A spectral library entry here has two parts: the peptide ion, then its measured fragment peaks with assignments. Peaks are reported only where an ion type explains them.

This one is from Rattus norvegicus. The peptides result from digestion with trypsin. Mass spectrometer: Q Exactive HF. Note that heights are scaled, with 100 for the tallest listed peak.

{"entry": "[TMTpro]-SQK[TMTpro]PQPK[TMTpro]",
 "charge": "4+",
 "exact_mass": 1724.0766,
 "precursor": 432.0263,
 "peaks": [[198.124, 6, "int. PQ-CO"], [226.119, 16, "int. PQ"], [305.214, 32, "cleaved tag"], [364.252, 1, "a(1)"], [392.247, 11, "b(1)"], [451.320, 18, "y(1)"], [467.802, 2, "b(3)-H2O^2+"], [492.310, 3, "a(2)"], [502.295, 4, "b(2)-H2O"], [520.305, 11, "b(2)"], [530.362, 2, "y(2)-H2O"], [548.373, 79, "y(2)"], [658.421, 3, "y(3)-H2O"], [659.405, 12, "y(3)-NH3"], [756.458, 6, "y(4)-NH3"], [773.484, 2, "y(4)"], [924.612, 37, "a(3)"], [935.580, 4, "b(3)-NH3"], [952.607, 100, "b(3)"], [1149.724, 3, "a(5)"], [1177.718, 4, "b(5)"]]}
Confidence: confident, 99%

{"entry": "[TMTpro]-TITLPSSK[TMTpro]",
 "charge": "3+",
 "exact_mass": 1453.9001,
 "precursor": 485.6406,
 "peaks": [[157.097, 19, "int. PS-CO"], [167.081, 6, "int. PS-H2O"], [185.092, 12, "int. PS"], [305.214, 8, "cleaved tag"], [378.267, 3, "a(1)"], [406.262, 37, "b(1)"], [451.320, 24, "y(1)"], [491.351, 6, "a(2)"], [501.335, 5, "b(2)-H2O"], [519.345, 44, "b(2)"], [520.341, 2, "y(2)-H2O"], [538.352, 52, "y(2)"], [592.398, 8, "a(3)"], [602.383, 71, "b(3)-H2O"], [607.373, 8, "y(3)-H2O"], [620.393, 100, "b(3)"], [625.383, 83, "y(3)"], [704.426, 8, "y(4)-H2O"], [705.482, 12, "a(4)"], [715.467, 15, "b(4)-H2O"], [722.436, 74, "y(4)"], [733.477, 29, "b(4)"], [835.521, 1, "y(5)"]]}
Confidence: confident, 99%

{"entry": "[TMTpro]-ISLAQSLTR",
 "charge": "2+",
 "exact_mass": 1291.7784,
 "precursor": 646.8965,
 "peaks": [[158.092, 2, "y(1)-NH3"], [175.119, 10, "y(1)"], [259.140, 3, "y(2)-NH3"], [305.214, 4, "cleaved tag"], [390.303, 3, "a(1)"], [418.298, 7, "b(1)"], [476.282, 2, "y(4)"], [505.330, 4, "b(2)"], [618.414, 6, "b(3)"], [675.378, 3, "y(6)"], [689.452, 7, "b(4)"], [788.462, 3, "y(7)"], [817.509, 4, "b(5)"], [875.493, 15, "y(8)"], [886.532, 2, "b(6)-H2O"], [904.541, 6, "b(6)"], [1292.785, 100, "precursor"]]}
Confidence: confident, 99%

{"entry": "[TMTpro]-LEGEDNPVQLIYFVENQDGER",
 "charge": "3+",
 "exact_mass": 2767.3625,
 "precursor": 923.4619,
 "peaks": [[120.081, 2, "imm F"], [136.076, 3, "imm Y"], [169.133, 9, "int. PV-CO"], [175.119, 6, "y(1)"], [187.071, 1, "int. EG"], [197.128, 4, "int. PV"], [214.155, 4, "int. QL-CO"], [230.077, 3, "int. DN"], [242.150, 2, "int. QL"], [277.154, 1, "int. IY"], [283.144, 2, "int. YF-CO"], [311.139, 2, "int. YF"], [325.187, 14, "int. PVQ"], [355.234, 2, "int. QLI"], [361.183, 16, "y(3)"], [418.298, 8, "b(1)"], [438.271, 2, "int. PVQL"], [476.210, 2, "y(4)"], [547.341, 8, "b(2)"], [604.270, 2, "y(5)"], [604.362, 4, "b(3)"], [701.285, 2, "y(6)-NH3"], [715.393, 1, "b(4)-H2O"], [718.311, 11, "y(6)"], [733.405, 11, "b(4)"], [829.336, 2, "y(7)-H2O"], [830.421, 2, "b(5)-H2O"], [847.354, 14, "y(7)"], [848.432, 21, "b(5)"], [917.453, 4, "precursor-H2O^3+"], [934.479, 5, "a(6)"], [944.463, 4, "b(6)-H2O"], [945.452, 4, "b(6)-NH3"], [946.420, 15, "y(8)"], [962.474, 100, "b(6)"], [1042.501, 5, "b(7)-NH3"], [1059.527, 16, "b(7)"], [1076.467, 2, "y(9)-NH3"], [1093.491, 24, "y(9)"], [1130.601, 6, "a(8)"], [1141.571, 5, "b(8)-NH3"], [1158.596, 25, "b(8)"], [1239.531, 4, "y(10)-NH3"], [1256.554, 45, "y(10)"], [1269.628, 7, "b(9)-NH3"], [1286.654, 9, "b(9)"], [1369.638, 16, "y(11)"], [1381.720, 2, "b(10)-H2O"], [1399.738, 15, "b(10)"], [1482.722, 9, "y(12)"], [1512.824, 1, "b(11)"], [1593.758, 4, "y(13)-NH3"], [1610.780, 10, "y(13)"]]}
Confidence: confident, 99%